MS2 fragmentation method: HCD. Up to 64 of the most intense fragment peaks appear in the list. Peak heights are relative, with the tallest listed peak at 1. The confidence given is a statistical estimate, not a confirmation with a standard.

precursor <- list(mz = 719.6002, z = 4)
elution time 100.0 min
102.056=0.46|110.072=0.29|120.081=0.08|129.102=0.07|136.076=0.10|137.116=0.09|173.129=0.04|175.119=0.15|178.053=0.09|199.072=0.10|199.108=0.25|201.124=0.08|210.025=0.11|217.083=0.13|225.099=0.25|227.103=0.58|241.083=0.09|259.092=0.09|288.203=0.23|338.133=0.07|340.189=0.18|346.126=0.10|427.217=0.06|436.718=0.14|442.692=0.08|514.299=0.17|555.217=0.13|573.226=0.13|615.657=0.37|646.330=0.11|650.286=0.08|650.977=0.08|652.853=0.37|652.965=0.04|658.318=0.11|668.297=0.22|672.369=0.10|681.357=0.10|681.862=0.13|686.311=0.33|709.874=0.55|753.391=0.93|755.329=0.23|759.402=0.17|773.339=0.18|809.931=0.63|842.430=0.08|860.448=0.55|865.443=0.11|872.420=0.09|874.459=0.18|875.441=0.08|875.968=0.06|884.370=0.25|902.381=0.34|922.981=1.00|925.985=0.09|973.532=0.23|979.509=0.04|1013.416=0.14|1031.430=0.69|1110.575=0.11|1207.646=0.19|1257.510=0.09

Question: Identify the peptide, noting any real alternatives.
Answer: SHSSSSLSEEPELSGGPPHITSSAPELR
Match probability: 99%
Close rivals: none found

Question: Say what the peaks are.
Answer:
102.056,imm(E)
110.072,imm(H)
173.129,internal SL-CO
175.119,y1
199.072,internal SE-H2O
199.108,internal EP-CO
201.124,internal SL
217.083,internal SE
225.099,b2
227.103,internal EP
241.083,internal EE-H2O
259.092,internal EE
288.203,y2
340.189,internal PEL
346.126,internal SEE
427.217,internal PELS
442.692,b9-H2O++
514.299,y4
555.217,b6-H2O
573.226,b6
615.657,y18+++
652.853,y12++
658.318,a7
668.297,b7-H2O
672.369,y6
681.357,y13++
681.862,y13++ M+1
686.311,b7
709.874,y14++
753.391,y15++
755.329,b8-H2O
759.402,y7
773.339,b8
809.931,y16++
842.430,y8-H2O
860.448,y8
865.443,y17-H2O++
874.459,y17++
884.370,b9-H2O
902.381,b9
922.981,y18++
973.532,y9
1013.416,b10-H2O
1031.430,b10
1207.646,y11

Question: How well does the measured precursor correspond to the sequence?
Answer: Calc. m/z 719.5981, error +3.0 ppm.

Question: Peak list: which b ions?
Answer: b2, b6, b7, b8, b9 and b10.

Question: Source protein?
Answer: Extended synaptotagmin-1 (ESYT1, Q9BSJ8), residues 928 to 955.

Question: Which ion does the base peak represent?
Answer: The identity of the m/z 922.981 peak is y18++: the last 18 residues (PELSGGPPHITSSAPELR), charge 2+.